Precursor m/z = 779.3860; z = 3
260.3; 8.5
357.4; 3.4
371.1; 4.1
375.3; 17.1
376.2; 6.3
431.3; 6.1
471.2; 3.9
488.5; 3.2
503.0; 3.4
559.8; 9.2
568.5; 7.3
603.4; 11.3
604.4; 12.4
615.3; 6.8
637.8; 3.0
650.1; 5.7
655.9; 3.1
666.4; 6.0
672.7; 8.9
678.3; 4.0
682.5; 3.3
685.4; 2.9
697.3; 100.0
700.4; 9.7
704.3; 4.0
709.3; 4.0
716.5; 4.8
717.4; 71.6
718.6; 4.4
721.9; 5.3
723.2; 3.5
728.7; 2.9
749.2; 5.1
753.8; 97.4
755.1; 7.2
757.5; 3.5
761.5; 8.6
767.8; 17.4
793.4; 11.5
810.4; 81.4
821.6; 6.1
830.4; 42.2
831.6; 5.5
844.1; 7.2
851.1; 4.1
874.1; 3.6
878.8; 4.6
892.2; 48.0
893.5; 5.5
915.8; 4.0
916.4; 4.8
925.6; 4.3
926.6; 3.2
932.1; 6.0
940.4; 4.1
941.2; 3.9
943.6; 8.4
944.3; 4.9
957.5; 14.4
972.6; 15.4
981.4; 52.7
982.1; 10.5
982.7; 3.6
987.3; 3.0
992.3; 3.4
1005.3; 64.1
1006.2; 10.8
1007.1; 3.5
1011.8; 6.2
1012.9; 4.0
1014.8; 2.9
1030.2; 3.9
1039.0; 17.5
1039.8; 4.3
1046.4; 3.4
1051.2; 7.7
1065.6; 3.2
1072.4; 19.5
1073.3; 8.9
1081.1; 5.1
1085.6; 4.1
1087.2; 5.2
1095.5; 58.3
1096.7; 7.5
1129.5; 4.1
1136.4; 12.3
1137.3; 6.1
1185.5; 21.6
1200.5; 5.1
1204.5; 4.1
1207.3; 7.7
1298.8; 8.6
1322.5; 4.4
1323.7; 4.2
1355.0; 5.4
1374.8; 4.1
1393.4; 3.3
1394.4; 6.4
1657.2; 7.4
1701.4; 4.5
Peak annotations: y2 +LK = 260.3, y3 +D = 375.3, y5 +DL = 603.4, y6 +N = 717.4, y7 +L = 830.4, y8 +L = 943.6, y10 +DA = 1129.5, y11 +A = 1200.5, y12++ +M = 666.4, b8 = 793.4, b9 +V = 892.2, b10 +I = 1005.3, b11 +M = 1136.4, b12++ +A = 604.4, b13 +D = 1322.5, b14++ +A = 697.3, b15++ +L = 753.8, b16++ +L = 810.4, b19++ +NDL = 981.4, b20++ +D = 1039.0, y4-NH3 = 471.2, y6-NH3 = 700.4, b7-H2O = 704.3, b11-H2O++ = 559.8, b19-H2O++ = 972.6, b21++ or y21++ = 1095.5, y3 isotope = 376.2, y6 isotope = 718.6, b10 isotope = 1006.2, b11 isotope = 1137.3, b13 isotope = 1323.7
Likeliest peptide: M[+15.9949]ASADETAVIMADALLNDLDLK
Confidence: firm, 99%
Other possibilities: -
PTMs: oxidation on M1
Chemical formula: C98H166N24O37S2
Calculated mass: 2335.1287 Da
Precursor mass error: +3.2 ppm
Precursor neutral mass: 2335.136 Da
Order not fixed by the main ion series: M1-A8, D18-L19, L21-K22

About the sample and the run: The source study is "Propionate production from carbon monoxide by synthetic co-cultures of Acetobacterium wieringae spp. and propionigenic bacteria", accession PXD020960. Organisms in this study: Acetobacterium wieringae and Anaerotignum neopropionicum DSM 3847. Conditions of this sample: strain: Acetobacterium wieringae strain JM + Anaerotignum neopropionicum DSM 3847; material: cell pellet; treatment: carbon monoxide with 20 mM acetate; medium: basal medium with 1 mM formate, 0.1 g/L yeast extract, 20 mM acetate, CO/N2/CO2 (50:30:20) headspace; time: day 4; extract: SDS lysate, in-gel trypsin digest; fraction: gel slice 2. Proteins were proteolysed with trypsin. Mass spectrometer LTQ Orbitrap, fragmentation CID. Fragment masses are of low resolution, good to about 0.5 m/z.